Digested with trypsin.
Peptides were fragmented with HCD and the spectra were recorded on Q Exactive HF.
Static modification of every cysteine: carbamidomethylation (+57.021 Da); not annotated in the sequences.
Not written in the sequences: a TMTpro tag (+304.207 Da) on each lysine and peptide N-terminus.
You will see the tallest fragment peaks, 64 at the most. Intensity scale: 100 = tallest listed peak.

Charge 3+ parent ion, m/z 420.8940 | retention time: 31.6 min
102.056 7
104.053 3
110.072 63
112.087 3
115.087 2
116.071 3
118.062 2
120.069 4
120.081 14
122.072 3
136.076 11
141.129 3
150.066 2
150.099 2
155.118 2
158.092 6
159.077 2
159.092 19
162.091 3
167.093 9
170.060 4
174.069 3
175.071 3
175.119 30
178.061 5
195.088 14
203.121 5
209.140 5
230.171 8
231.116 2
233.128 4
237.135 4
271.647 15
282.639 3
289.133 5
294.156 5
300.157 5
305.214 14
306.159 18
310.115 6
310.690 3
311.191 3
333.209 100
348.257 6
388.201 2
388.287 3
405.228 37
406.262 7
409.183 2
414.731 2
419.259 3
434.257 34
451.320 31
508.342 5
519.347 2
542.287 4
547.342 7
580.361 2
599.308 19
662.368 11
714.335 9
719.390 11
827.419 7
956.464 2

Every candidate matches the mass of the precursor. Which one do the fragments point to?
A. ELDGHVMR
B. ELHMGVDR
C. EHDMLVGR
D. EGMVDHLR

A

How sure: high, 99%
What each peak is: 175.119: y1, 306.159: y2, 405.228: y3, 542.287: y4, 271.647: y4(2+), 599.308: y5, 300.157: y5(2+), 714.335: y6, 827.419: y7, 434.257: b1, 547.342: b2, 662.368: b3, 719.390: b4, 158.092: y1-17, 289.133: y2-17, 388.201: y3-17, 406.262: a1, 519.347: a2, 167.093: int(GH-28), 195.088: int(GH), 203.121: int(VM-28), 209.140: int(HV-28), 231.116: int(VM), 237.135: int(HV), 294.156: int(GHV), 310.115: int(DGH), 409.183: int(DGHV), 102.056: immonium E, 104.053: immonium M, 110.072: immonium H, 112.087: immonium R-17, 305.214: cleaved tag